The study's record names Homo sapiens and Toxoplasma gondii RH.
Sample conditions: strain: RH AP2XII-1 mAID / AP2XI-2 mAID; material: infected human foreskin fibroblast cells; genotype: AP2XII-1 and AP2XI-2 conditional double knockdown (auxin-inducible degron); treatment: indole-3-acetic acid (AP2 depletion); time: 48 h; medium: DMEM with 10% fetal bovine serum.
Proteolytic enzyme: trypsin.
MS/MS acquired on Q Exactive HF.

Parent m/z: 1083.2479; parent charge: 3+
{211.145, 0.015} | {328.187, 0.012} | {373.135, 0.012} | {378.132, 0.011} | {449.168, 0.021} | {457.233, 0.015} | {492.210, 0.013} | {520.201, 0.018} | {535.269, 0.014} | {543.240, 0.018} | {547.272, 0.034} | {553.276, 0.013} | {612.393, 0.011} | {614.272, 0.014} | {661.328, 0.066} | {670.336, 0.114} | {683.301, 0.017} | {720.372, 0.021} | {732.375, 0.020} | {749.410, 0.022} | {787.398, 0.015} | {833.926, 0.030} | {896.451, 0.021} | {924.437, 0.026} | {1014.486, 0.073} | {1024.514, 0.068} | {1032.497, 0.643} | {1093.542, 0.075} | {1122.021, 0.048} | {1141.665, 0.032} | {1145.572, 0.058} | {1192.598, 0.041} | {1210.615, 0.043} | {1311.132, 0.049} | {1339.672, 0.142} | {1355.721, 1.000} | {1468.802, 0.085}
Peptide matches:
- QSSLHPVFQSVEVLDLLPLLPSTQEASANK | fairly high
PTMs: none
Monoisotopic mass: 3246.7136 Da
Precursor error: +2.5 ppm
Share of listed intensity explained: 89%
Cleavages seen: 10 of 29
Order not fixed by the main ion series: Q1-H5, P6-F8, S10-V11, V13-D15, P18-L19, P21-K30
Peaks accounted for:
  1032.50 y10
  1145.57 y11
  1355.72 y13
  1468.80 y14
  553.28 b5
  896.45 b8
  1024.51 b9
  1210.62 b11
  1339.67 b12
  670.34 b12^2
  833.93 b15^2
  1014.49 y10-H2O
  535.27 b5-H2O
  732.38 b7-NH3
  1093.54 b10-H2O
  547.27 b10-H2O^2
  1192.60 b11-H2O
  661.33 b12-H2O^2
  211.15 internal LP
  328.19 internal VEV
  457.23 internal EVLD
  543.24 internal PSTQE